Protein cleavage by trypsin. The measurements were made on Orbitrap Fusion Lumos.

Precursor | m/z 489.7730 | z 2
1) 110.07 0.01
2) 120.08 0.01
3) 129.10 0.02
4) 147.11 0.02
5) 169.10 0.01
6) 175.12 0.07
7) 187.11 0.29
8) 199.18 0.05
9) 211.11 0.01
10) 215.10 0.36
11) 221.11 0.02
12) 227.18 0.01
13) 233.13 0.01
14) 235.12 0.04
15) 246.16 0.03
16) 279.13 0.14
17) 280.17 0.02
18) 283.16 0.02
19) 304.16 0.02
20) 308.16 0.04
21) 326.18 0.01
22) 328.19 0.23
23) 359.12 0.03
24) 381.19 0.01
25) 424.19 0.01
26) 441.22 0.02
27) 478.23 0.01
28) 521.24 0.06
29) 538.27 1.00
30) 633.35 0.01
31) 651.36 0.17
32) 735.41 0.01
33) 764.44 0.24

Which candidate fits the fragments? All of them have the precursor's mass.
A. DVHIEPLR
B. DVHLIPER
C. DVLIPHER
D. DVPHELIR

Candidate C: DVLIPHER.

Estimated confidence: secure, 99%
Ions assigned: 175.12 (y1); 304.16 (y2); 441.22 (y3); 538.27 (y4); 651.36 (y5); 326.18 (y5²⁺); 764.44 (y6); 215.10 (b2); 328.19 (b3); 424.19 (y3-NH3); 521.24 (y4-NH3); 633.35 (y5-H2O); 187.11 (a2); 199.18 (internal LI-CO); 227.18 (internal LI); 235.12 (internal PH); 110.07 (imm(H))